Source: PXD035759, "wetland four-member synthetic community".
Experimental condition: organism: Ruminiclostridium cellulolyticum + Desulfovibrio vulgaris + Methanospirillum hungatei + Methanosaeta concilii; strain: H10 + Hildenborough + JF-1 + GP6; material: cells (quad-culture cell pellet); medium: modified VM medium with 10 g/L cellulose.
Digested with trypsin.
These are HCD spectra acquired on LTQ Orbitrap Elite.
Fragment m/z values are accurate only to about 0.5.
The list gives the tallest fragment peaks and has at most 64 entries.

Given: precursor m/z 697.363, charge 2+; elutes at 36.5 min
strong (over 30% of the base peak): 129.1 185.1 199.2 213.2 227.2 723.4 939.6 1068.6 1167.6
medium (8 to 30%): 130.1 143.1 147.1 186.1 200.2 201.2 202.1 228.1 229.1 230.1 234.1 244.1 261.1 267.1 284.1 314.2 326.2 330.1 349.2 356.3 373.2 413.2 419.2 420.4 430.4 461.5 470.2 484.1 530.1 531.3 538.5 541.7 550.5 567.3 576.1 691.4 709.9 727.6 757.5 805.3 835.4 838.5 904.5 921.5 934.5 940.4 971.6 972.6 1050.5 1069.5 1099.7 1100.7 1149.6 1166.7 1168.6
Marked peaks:
  147.1 y1 +K
  234.1 y2 +S
  349.2 y3 +D
  420.4 y4 +A
  567.3 y5 +F
  723.4 y7 +GV
  838.5 y8 +N[Deamidated]
  939.6 y9 +T
  1068.6 y10 +E
  1167.6 y11 +V
  227.2 b2 +LL
  326.2 b3 +V
  129.1 y1-H2O
  1050.5 y10-H2O
  1149.6 y11-H2O
  199.2 a2
  940.4 y9 13C
  1069.5 y10 13C
  1168.6 y11 13C
Peptide: LLVETN[Deamidated]GVFADSK, 99%
PTMs: deamidation on N6
Molecular formula: C62H100N14O22
Theoretical neutral mass: 1392.7137 Da
Share of listed intensity explained: 49%
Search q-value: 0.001
Observed mass: 1392.711 Da
Order taken from the database: G7-V8